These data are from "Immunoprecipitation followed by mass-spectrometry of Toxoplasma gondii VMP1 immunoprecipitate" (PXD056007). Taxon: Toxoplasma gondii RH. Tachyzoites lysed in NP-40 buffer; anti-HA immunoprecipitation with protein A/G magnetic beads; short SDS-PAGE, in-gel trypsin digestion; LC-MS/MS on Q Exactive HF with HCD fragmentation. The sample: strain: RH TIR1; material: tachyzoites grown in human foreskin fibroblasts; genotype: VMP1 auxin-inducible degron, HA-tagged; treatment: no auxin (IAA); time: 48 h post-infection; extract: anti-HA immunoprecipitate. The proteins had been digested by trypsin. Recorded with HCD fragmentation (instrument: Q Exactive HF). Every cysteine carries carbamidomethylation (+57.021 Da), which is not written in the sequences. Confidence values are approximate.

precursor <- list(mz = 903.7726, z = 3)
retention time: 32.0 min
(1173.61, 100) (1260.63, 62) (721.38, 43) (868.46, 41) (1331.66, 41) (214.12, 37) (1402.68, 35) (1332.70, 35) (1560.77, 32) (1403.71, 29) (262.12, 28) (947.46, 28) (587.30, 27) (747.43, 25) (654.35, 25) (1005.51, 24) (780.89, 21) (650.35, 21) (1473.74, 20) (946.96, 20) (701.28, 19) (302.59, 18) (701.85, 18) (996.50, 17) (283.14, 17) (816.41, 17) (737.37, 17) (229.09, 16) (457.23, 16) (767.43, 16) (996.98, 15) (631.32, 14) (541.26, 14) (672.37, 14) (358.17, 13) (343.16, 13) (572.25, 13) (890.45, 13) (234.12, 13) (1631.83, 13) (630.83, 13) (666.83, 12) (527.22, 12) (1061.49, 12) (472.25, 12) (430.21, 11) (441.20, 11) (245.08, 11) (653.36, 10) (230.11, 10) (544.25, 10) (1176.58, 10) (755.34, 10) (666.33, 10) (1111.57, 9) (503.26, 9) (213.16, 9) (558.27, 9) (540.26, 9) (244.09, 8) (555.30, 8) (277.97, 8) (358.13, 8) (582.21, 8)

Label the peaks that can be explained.
m/z 214.12: b3
m/z 229.09: int(NN)
m/z 230.11: int(ASA)
m/z 234.12: int(FN-CO)
m/z 244.09: int(NE)
m/z 262.12: int(FN)
m/z 343.16: int(NEV)
m/z 358.13: int(NNE)
m/z 457.23: b5-H2O
m/z 503.26: y9++
m/z 572.25: b6-NH3
m/z 587.30: y11++
m/z 630.83: y12++
m/z 650.35: y6
m/z 666.33: y13++
m/z 666.83: y13++ 13C
m/z 701.28: b7-NH3
m/z 701.85: y14++
m/z 721.38: y7
m/z 737.37: y15++
m/z 780.89: y16++
m/z 816.41: y17++
m/z 868.46: y8
m/z 946.96: y19++
m/z 947.46: y19++ 13C
m/z 996.50: y20++
m/z 1005.51: y9
m/z 1173.61: y11
m/z 1260.63: y12
m/z 1331.66: y13
m/z 1402.68: y14
m/z 1473.74: y15
m/z 1560.77: y16
m/z 1631.83: y17

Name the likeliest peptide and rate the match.
  GGVFNNEVNFASAAASPAHFATATTTR [95%]

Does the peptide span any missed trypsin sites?
There are none.

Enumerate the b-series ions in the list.
b3.

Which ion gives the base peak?
m/z 1173.61 = y11; the last 11 residues (PAHFATATTTR), charge 1+.